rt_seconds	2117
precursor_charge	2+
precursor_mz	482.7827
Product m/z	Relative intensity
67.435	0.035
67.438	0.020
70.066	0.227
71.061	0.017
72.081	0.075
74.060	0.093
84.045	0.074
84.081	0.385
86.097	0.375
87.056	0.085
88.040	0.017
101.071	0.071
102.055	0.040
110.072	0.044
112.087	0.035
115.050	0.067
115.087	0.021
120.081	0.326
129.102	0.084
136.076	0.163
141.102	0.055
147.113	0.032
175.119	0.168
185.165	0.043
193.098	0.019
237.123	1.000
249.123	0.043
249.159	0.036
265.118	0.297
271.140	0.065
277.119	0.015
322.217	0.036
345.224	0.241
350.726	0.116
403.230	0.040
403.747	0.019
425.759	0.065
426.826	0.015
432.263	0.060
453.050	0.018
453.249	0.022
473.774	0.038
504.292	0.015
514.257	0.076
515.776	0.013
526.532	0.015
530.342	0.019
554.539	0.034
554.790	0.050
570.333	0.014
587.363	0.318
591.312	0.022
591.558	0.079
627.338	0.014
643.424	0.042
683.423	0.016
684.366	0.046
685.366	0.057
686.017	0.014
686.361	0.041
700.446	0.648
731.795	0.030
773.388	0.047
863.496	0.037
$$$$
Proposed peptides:
  TYLK[+114.0429]GLR [confident, 99%]
Elemental formula: C43H73N13O12; Calculated mass: 963.5502 Da; Matched intensity: 56%; Cleavages seen: 5 of 6; Neutral mass: 963.551 Da
Peak assignments: a2 237.12, y5 700.45, L/I immonium 86.10, y4 587.36, b2 265.12, y3 345.22, y1 175.12, Y immonium 136.08, y5 2+ 350.73, a1 74.06, y6 2+ 432.26, precursor-H2O 2+ 473.77, R-NH3 immonium 112.09, y5-NH3 683.42, y4-NH3 570.33

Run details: The sample originates from Mus musculus. Conditions of this sample: material: macrophages; treatment: vehicle (PBS); extract: K-ε-GG ubiquitin remnant peptide enrichment. Proteolysis was carried out with trypsin. Mass spectrometer: Q Exactive. Fragmentation method: HCD.